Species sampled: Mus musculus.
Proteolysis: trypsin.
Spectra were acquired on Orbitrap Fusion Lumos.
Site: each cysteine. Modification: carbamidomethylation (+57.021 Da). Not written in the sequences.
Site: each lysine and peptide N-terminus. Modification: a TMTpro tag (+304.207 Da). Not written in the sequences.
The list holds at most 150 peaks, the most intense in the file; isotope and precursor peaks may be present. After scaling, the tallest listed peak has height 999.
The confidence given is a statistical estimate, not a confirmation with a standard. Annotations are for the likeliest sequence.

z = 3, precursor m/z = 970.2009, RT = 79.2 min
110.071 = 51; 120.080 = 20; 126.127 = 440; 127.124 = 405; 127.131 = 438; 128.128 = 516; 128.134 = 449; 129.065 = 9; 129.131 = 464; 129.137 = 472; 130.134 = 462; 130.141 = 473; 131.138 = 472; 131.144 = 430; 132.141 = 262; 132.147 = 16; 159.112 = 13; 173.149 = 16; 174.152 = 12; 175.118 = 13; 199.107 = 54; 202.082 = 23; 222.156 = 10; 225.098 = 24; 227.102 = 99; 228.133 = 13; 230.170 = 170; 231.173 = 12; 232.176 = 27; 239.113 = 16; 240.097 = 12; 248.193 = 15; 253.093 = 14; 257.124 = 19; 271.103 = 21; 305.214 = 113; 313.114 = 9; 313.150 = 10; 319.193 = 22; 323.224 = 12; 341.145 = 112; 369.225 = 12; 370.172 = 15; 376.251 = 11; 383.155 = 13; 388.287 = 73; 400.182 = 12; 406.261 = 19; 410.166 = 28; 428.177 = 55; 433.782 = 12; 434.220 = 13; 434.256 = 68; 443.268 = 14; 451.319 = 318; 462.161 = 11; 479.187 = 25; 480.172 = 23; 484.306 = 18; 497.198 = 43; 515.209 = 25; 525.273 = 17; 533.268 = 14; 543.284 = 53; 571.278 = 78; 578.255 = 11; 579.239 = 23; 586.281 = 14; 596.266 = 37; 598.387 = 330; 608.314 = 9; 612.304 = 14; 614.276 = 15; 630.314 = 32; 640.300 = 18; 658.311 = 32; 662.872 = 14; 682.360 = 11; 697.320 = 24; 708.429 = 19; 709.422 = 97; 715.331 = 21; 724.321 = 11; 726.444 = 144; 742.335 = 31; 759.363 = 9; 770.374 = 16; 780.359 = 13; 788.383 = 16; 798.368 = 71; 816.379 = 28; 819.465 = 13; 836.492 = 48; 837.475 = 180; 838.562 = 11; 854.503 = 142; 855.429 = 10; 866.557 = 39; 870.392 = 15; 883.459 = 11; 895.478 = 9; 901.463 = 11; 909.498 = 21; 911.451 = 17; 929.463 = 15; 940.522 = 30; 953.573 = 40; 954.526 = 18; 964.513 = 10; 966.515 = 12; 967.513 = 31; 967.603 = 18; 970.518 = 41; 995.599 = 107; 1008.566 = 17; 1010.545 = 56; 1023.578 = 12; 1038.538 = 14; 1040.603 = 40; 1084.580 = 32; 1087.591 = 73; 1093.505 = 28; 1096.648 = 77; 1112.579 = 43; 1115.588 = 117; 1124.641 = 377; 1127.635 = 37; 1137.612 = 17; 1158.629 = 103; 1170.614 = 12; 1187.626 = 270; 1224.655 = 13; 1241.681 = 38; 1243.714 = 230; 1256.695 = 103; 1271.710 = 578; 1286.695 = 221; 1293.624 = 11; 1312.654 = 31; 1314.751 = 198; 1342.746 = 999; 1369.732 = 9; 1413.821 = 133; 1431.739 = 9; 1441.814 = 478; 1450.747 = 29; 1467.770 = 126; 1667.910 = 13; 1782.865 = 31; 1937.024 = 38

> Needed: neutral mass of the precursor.
2907.581 Da, where the mass equals 3 times (m/z − 1.00728).

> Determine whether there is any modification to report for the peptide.
None.

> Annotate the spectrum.
1342.75 b6; 1271.71 b5; 128.13 tag reporter; 1441.81 b7; 130.14 tag reporter; 131.14 tag reporter; 129.14 tag reporter; 129.13 tag reporter; 130.13 tag reporter; 128.13 tag reporter; 126.13 tag reporter; 127.13 tag reporter; 131.14 tag reporter; 127.12 tag reporter; 1124.64 b4; 598.39 y2; 451.32 y1; 132.14 tag reporter; 1243.71 a5; 1314.75 a6; 837.48 y4-NH3; 726.44 y3; 854.50 y4; 1413.82 a7; 1467.77 y10; 305.21 tag ion; 341.15 internal PEN; 995.60 b3; 227.10 internal PE; 709.42 y3-NH3; 1096.65 a4; 434.26 b1; 428.18 internal PENS; 199.11 internal PE-CO; 836.49 y4-H2O; 1040.60 y6; 953.57 y5; 866.56 b2; 1241.68 y8; 1127.64 y7; 1450.75 y10-NH3; 515.21 internal PENSS; 202.08 internal NS; 120.08 imm F; 257.12 internal QQ; 406.26 a1; 967.60 a3; 132.15 tag reporter; 614.28 internal PENSSV; 662.87 b6-H2O^2+; 228.13 internal VQ; 1667.91 b9; 1224.66 y8-NH3; 1023.58 y6-NH3; 433.78 b2^2+; 838.56 a2; 964.51 prec-NH3^3+

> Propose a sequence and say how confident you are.
EKEEFAVPENSSVQQFK, probability 99%

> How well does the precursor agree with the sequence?
The mass error is +0.3 ppm, as the calculated m/z is 970.2006.

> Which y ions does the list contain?
y1, y2, y3, y4, y5, y6, y7, y8 and y10.